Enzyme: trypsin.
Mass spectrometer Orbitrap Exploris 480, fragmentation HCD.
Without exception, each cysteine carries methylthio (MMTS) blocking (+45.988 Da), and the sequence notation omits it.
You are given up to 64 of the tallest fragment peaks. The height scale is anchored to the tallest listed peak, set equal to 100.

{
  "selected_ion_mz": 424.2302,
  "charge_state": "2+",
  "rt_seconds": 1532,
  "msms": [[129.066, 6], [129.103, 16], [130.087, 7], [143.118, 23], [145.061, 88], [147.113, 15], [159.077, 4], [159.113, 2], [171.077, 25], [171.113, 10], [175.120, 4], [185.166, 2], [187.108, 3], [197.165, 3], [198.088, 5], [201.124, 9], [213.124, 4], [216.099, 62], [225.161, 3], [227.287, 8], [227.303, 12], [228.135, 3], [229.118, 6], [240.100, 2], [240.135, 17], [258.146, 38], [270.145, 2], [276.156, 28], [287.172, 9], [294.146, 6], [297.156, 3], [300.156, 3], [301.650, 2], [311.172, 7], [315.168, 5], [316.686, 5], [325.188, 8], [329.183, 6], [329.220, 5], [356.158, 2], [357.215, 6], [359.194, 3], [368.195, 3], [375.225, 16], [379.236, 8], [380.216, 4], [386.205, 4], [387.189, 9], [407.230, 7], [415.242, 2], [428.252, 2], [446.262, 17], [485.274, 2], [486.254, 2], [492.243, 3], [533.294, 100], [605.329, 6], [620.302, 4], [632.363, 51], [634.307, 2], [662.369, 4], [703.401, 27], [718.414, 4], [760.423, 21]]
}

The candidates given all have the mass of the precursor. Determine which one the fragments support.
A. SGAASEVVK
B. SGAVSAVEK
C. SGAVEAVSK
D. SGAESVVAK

Answer: B
Matches (b and y ions) = 7 for A, 12 for B, 9 for C and 7 for D.

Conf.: secure
Explained peaks:
129.066 → int(GA)
129.103 → y1-H2O
130.087 → y1-NH3
143.118 → int(AV-CO)
145.061 → b2
147.113 → y1
159.077 → int(SA)
159.113 → int(VS-CO)
171.113 → int(AV)
187.108 → int(VS)
198.088 → b3-H2O
201.124 → int(VE-CO)
216.099 → b3
228.135 → int(GAV)
229.118 → int(VE)
258.146 → y2-H2O
276.156 → y2
287.172 → a4
297.156 → b4-H2O
300.156 → int(AVE)
315.168 → b4
316.686 → y6(2+)
329.183 → int(AVSA)
357.215 → y3-H2O
375.225 → y3
387.189 → int(SAVE)
428.252 → y4-H2O
446.262 → y4
533.294 → y5
632.363 → y6
703.401 → y7
760.423 → y8